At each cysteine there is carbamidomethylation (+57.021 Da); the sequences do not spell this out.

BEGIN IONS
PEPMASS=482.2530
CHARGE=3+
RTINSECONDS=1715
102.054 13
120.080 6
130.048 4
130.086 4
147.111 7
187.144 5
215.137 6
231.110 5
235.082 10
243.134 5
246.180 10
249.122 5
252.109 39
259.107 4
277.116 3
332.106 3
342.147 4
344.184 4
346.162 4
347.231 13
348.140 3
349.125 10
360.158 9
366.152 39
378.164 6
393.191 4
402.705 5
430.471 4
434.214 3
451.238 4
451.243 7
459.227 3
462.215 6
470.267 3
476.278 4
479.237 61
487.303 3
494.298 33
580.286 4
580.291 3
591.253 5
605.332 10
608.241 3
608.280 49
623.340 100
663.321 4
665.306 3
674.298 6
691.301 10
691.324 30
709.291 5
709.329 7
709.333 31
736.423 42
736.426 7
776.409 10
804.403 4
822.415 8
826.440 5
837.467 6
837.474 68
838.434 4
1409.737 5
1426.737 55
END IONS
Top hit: NHNIETLEFTVK
ID confidence: 99%
Molecular formula: C64H101N17O21; Monoisotopic mass: 1443.7358 Da; Share of listed intensity explained: 75%; Neutral mass: 1443.737 Da; Order taken from the database: N1-H2
Marked peaks: imm E = 102.05; imm F = 120.08; y1-NH3 = 130.09; y1 = 147.11; TL-CO internal = 187.14; TL internal = 215.14; b2-NH3 = 235.08; IE internal = 243.13; y2 = 246.18; FT internal = 249.12; b2 = 252.11; IET internal = 344.18; b6-H2O^2 = 346.16; y3 = 347.23; b3-H2O = 348.14; b3-NH3 = 349.13; EFT-H2O internal = 360.16; b3 = 366.15; EFT internal = 378.16; b7-H2O^2 = 402.71; a4 = 451.24; b4-NH3 = 462.22; b4 = 479.24; y4 = 494.30; a5 = 580.29; b5-NH3 = 591.25; y5-H2O = 605.33; b5 = 608.28; y5 = 623.34; b6-H2O = 691.32; b6 = 709.33; y6 = 736.42; b7-H2O = 804.40; b7 = 822.42; y7 = 837.47

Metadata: The sample comes from Schistosoma haematobium. First in-depth proteomic characterisation of Schistosoma haematobium extracts that interact with the host: adult excretory/secretory products, adult tegument, egg excretory/secretory products and soluble egg antigens. Adult ES, tegument and egg ES were fractionated by OFFGEL electrophoresis into 24 fractions per replicate, while soluble egg antigen samples were digested in solution; numbers of replicates differ between extracts. Adult/egg ES from 72 h serum-free Basch culture, tegument by freeze/thaw/vortex, SEA by urea/SDS lysis; OFFGEL fractionation (24 fractions) or in-solution trypsin digest; C18 nanoLC, TripleTOF 5600 DDA (IDA, top 20). Sample details: strain: Egyptian strain. Digestion protease: trypsin. For these measurements the instrument was TripleTOF 5600.